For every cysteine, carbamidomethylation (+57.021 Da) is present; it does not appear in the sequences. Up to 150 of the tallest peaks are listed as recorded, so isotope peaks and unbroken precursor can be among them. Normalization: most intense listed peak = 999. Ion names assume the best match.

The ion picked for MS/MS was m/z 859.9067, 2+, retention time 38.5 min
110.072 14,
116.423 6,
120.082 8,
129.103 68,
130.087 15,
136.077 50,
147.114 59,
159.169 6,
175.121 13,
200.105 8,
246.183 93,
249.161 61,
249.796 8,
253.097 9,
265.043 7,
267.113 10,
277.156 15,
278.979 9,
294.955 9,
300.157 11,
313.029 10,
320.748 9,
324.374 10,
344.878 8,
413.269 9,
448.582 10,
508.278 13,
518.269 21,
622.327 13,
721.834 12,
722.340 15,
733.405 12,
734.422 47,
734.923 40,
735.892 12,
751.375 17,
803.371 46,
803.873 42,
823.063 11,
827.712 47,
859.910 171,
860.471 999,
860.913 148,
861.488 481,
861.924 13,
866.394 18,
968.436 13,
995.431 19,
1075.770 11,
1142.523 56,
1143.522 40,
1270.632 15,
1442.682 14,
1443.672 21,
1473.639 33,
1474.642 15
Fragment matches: F immonium at 120.082; y1-18 at 129.103; y1-17 at 130.087; Y immonium at 136.077; y1 at 147.114; y2 at 246.183; a2 at 249.161; b2 at 277.156; y4 at 508.278; y5 at 622.327; y12^2 at 721.834; y12^2 M+1 at 722.340; y6 at 751.375; y13^2 at 803.371; y13^2 M+1 at 803.873; precursor^2 at 859.910; y7 at 866.394; b8 at 968.436; y8 at 995.431; y9 at 1142.523; y9 M+1 at 1143.522; y10 at 1270.632; y12 at 1442.682; b12 at 1473.639; b12 M+1 at 1474.642
Call: IYGDKFEDENFDVK, confident
Modifications: none; Calculated mass: 1717.7835 Da; Mass error: +8.9 ppm; Bonds covered: 11 of 13; Neutral mass: 1717.799 Da

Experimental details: The sample was obtained from Homo sapiens. These are HCD spectra.